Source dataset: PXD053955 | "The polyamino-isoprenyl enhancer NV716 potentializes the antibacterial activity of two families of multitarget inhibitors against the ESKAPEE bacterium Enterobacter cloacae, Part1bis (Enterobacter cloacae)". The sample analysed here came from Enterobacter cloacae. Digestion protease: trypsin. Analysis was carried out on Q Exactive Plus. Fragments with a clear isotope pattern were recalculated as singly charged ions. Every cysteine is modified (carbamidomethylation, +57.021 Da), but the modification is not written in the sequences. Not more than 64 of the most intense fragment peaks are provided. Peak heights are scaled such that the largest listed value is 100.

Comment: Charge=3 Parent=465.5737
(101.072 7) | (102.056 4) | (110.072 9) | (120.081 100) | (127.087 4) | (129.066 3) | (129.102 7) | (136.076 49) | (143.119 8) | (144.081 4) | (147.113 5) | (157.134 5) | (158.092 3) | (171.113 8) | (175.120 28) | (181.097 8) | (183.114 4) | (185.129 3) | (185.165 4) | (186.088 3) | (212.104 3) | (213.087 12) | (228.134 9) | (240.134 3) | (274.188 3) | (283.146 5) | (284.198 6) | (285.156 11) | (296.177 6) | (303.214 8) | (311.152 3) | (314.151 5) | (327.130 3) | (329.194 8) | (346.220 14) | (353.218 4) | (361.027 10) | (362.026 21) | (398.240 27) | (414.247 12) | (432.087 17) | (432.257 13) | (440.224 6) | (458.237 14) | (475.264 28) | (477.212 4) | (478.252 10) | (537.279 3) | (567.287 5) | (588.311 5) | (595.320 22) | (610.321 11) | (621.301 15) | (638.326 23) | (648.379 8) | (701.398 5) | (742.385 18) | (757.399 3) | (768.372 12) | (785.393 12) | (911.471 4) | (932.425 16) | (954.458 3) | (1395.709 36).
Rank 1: LGINPDFYEK[Carbamyl]R
Certainty: 0.90
Mass error: +0.2 ppm
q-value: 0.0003
Protein match: Lon protease (lon, A0A7H8UKE8)
Position in protein: 652-662
Taxon: Enterobacter cloacae
Order not shown by the fragments: L1-G2, P5-D6
Ion assignments: {"imm(E)": 102.06, "imm(F)": 120.08, "imm(Y)": 136.08, "a2": 143.12, "y1-NH3": 158.09, "b2": 171.11, "y1": 175.12, "internal-NP": 212.10, "internal-PD": 213.09, "internal-IN": 228.13, "b3": 284.20, "internal-GIN": 285.16, "y4-NH3 2+": 311.15, "internal-NPD": 327.13, "y2-NH3": 329.19, "y2": 346.22, "b4": 398.24, "y3-NH3": 458.24, "y3": 475.26, "b6": 610.32, "y4-NH3": 621.30, "y4": 638.33, "y5-NH3": 768.37, "y5": 785.39}